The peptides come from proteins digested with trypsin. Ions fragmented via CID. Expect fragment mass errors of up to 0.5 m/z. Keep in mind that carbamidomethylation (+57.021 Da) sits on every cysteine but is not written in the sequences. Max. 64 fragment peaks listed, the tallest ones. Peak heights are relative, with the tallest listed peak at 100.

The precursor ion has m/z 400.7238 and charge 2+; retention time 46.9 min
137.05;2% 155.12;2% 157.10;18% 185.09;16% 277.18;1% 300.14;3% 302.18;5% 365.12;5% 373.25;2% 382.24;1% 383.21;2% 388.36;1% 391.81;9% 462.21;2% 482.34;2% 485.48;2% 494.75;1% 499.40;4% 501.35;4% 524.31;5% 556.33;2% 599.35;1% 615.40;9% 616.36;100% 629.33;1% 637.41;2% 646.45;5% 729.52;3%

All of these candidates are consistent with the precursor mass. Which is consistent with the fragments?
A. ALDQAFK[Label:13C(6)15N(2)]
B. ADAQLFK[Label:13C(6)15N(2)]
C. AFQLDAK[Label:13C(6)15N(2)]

Choose A, ALDQAFK[Label:13C(6)15N(2)]. The number of matched b and y ions is 11 for A, 6 for B and 4 for C.

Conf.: almost certain
Assigned peaks:
155.12	y1
302.18	y2
373.25	y3
501.35	y4
616.36	y5
729.52	y6
185.09	b2
300.14	b3
499.40	b5
646.45	b6
482.34	b5-NH3
629.33	b6-NH3
157.10	a2
391.81	prec-H2O(2+)